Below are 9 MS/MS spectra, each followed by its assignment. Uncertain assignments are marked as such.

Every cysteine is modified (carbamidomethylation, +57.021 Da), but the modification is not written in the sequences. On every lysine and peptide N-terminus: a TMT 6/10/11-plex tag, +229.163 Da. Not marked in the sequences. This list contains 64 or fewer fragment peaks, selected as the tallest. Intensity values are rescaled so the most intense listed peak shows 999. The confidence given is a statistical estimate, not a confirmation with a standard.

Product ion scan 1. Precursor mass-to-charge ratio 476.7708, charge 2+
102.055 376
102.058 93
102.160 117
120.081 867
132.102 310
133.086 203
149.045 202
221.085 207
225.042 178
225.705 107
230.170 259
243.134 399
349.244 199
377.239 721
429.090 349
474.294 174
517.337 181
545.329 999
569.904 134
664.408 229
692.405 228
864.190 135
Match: none found

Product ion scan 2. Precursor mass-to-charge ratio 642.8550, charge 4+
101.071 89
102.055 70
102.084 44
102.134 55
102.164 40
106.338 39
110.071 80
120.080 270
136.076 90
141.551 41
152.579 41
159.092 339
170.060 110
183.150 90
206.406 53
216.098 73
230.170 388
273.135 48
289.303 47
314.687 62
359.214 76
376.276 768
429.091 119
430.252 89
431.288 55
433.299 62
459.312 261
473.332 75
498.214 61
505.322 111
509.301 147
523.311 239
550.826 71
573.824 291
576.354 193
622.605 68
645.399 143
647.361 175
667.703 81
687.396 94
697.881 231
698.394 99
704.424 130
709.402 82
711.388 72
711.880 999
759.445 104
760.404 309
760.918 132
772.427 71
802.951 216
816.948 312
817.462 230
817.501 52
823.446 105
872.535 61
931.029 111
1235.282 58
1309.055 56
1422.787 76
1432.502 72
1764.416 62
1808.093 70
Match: EATEKEFEPLLNWM[+15.9949]K (99%)
Mods: oxidation on M14
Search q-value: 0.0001
Peak annotations:
* 102.055 = imm E
* 120.080 = imm F
* 159.092 = imm W
* 230.170 = intact tag
* 359.214 = b1
* 376.276 = y1
* 430.252 = b2
* 459.312 = y2-CH4SO
* 509.301 = b5(2+)
* 523.311 = y2
* 573.824 = b6(2+)
* 647.361 = b7(2+)
* 709.402 = y3
* 711.880 = b8(2+)
* 760.404 = b9(2+)
* 816.948 = b10(2+)
* 823.446 = y4
* 1422.787 = y9

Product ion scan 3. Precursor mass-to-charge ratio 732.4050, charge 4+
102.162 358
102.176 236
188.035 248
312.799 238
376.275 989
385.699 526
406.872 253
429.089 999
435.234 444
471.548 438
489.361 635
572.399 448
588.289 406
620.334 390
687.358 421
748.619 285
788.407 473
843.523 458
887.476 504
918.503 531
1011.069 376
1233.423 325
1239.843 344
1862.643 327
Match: DDQVTVIGAGVTLHEALAAAEM[+15.9949]LK (90%)
Mods: oxidation on M22
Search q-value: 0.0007
Peak annotations:
* 376.275 = y1
* 489.361 = y2
* 572.399 = y3-CH4SO
* 588.289 = b3
* 687.358 = b4
* 788.407 = b5
* 843.523 = y6-CH4SO
* 887.476 = b6
* 918.503 = b16(2+)

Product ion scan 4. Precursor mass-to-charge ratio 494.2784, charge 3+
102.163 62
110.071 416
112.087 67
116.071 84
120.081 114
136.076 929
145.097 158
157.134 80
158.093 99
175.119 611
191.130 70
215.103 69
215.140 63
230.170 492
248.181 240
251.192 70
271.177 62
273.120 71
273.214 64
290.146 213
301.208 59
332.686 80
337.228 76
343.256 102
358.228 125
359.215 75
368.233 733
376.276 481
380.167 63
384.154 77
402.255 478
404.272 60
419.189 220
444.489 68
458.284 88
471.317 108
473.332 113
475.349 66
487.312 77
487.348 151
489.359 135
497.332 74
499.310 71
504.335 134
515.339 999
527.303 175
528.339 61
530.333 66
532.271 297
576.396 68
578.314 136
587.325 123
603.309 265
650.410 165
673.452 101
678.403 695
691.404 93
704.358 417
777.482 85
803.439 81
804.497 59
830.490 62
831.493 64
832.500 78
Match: ATLYVTAIEDR (99%)
Mods: only the fixed ones
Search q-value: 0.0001
Peak annotations:
* 112.087 = imm R-NH3
* 136.076 = imm Y
* 158.093 = y1-NH3
* 175.119 = y1
* 215.140 = internal-TL
* 230.170 = intact tag
* 273.120 = y2-NH3
* 273.214 = a1
* 290.146 = y2
* 301.208 = b1
* 402.255 = b2
* 419.189 = y3
* 487.348 = a3
* 497.332 = b3-H2O
* 515.339 = b3
* 532.271 = y4
* 603.309 = y5
* 650.410 = a4
* 678.403 = b4
* 704.358 = y6

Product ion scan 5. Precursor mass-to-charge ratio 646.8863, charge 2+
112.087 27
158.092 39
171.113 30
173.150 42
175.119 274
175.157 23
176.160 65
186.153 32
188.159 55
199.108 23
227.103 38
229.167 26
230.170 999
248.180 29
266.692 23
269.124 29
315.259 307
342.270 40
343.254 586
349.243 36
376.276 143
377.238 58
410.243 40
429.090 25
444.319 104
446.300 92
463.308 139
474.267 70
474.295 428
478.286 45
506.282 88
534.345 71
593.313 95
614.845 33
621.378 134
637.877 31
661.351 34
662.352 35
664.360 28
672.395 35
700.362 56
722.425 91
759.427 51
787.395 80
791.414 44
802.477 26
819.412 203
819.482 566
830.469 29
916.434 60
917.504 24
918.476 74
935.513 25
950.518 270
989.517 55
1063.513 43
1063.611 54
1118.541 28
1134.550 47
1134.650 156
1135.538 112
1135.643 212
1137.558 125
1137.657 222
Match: IMPTSASK (99%)
Mods: only the fixed ones
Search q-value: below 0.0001
Peak annotations:
* 171.113 = internal-PT-CO
* 199.108 = internal-PT
* 230.170 = intact tag
* 315.259 = a1
* 343.254 = b1
* 376.276 = y1
* 410.243 = y6(2+)
* 446.300 = a2
* 463.308 = y2
* 474.295 = b2
* 534.345 = y3
* 621.378 = y4
* 637.877 = precursor-H2O(2+)
* 672.395 = b4
* 722.425 = y5
* 759.427 = b5
* 819.482 = y6
* 830.469 = b6
* 917.504 = b7
* 950.518 = y7

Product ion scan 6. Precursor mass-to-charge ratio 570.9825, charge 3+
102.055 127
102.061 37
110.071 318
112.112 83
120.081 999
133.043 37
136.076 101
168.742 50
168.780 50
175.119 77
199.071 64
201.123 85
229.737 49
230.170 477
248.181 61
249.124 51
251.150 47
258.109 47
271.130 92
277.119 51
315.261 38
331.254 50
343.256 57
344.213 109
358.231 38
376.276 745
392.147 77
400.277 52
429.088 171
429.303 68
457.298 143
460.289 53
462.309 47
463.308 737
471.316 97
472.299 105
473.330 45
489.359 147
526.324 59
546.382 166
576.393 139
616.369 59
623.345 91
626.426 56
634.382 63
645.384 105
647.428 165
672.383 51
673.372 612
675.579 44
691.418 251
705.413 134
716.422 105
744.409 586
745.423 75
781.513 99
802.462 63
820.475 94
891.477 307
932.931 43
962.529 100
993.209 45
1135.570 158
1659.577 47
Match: NISEAFEDLSK (99%)
Mods: only the fixed ones
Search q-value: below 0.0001
Peak annotations:
* 102.055 = imm E
* 120.081 = imm F
* 201.123 = internal-IS
* 230.170 = intact tag
* 249.124 = internal-FE-CO
* 277.119 = internal-FE
* 344.213 = b1
* 376.276 = y1
* 392.147 = internal-FED
* 429.303 = a2
* 457.298 = b2
* 463.308 = y2
* 526.324 = b3-H2O
* 576.393 = y3
* 673.372 = b4
* 691.418 = y4
* 744.409 = b5
* 891.477 = b6

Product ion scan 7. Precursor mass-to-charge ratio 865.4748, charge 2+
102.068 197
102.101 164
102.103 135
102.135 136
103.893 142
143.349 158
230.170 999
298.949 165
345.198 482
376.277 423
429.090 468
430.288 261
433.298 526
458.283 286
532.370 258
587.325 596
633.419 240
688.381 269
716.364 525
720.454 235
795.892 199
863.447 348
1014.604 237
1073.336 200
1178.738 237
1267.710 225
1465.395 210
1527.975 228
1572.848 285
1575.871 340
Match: DLEEFFSTVGK (99%)
Mods: only the fixed ones
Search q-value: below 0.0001
Peak annotations:
* 230.170 = intact tag
* 345.198 = b1
* 376.277 = y1
* 430.288 = a2
* 433.298 = y2
* 458.283 = b2
* 532.370 = y3
* 587.325 = b3
* 633.419 = y4
* 716.364 = b4
* 720.454 = y5
* 863.447 = b5

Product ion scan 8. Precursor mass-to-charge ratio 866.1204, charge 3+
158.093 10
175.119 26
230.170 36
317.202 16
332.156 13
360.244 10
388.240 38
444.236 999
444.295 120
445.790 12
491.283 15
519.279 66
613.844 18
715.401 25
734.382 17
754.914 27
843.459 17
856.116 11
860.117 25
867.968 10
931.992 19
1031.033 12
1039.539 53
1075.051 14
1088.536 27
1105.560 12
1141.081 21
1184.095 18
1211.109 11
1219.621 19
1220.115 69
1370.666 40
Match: SAMPVQQVRPGQPQEQSAVSSR (99%)
Mods: only the fixed ones
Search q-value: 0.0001
Peak annotations:
* 158.093 = y1-NH3
* 175.119 = y1
* 230.170 = intact tag
* 317.202 = b1
* 332.156 = y3-NH3
* 360.244 = a2
* 388.240 = b2
* 491.283 = a3
* 519.279 = b3
* 613.844 = b9(2+)
* 715.401 = b5
* 734.382 = y7
* 754.914 = b12(2+)
* 843.459 = b6
* 860.117 = precursor-H2O(3+)
* 931.992 = b15(2+)
* 1039.539 = b17(2+)
* 1075.051 = b18(2+)
* 1088.536 = y10
* 1370.666 = y13

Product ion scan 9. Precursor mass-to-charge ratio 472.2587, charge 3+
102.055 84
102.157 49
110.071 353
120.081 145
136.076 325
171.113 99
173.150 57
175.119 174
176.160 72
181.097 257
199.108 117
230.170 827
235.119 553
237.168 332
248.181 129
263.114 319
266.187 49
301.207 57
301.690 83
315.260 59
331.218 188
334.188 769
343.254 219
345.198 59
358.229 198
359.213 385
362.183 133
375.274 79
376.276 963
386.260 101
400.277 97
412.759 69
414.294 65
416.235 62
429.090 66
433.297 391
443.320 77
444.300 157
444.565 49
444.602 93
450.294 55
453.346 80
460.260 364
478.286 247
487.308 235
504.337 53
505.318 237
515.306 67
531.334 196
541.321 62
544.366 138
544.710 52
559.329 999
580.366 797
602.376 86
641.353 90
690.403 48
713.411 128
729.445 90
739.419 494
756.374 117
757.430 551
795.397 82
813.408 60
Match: TFYDGPEK (99%)
Mods: only the fixed ones
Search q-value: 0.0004
Peak annotations:
* 102.055 = imm E
* 120.081 = imm F
* 136.076 = imm Y
* 230.170 = intact tag
* 301.690 = y3(2+)
* 331.218 = b1
* 376.276 = y1
* 450.294 = a2
* 478.286 = b2
* 487.308 = y2-H2O
* 505.318 = y2
* 602.376 = y3
* 641.353 = b3
* 756.374 = b4
* 795.397 = b5-H2O
* 813.408 = b5

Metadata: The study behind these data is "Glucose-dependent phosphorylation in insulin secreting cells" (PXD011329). Sample from Rattus norvegicus. Cleaved with trypsin. Analysis was carried out on LTQ Orbitrap Elite.